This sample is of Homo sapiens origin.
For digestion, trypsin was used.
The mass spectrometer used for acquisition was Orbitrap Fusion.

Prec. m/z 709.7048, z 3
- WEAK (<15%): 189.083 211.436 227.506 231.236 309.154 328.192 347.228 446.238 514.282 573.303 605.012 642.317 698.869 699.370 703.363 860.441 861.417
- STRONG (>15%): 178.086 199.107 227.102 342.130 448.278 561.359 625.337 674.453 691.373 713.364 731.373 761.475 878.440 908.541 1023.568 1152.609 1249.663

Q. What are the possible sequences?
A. QLYPASAFPEDFSILTTVK (confident)

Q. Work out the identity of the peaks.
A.
int(PE-CO)	199.107
int(PE)	227.102
int(PED)	342.130
y3+	347.228
y4+	448.278
y5+	561.359
b5+	573.303
y11++	625.337
b6-H2O+	642.317
y12++	698.869
y12++ M+1	699.370
b7-H2O+	713.364
b7+	731.373
y7+	761.475
b8-NH3+	861.417
b8+	878.440
y8+	908.541
y9+	1023.568
y10+	1152.609
y11+	1249.663

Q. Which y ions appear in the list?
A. y3, y4, y5, y7, y8, y9, y10, y11 and y12.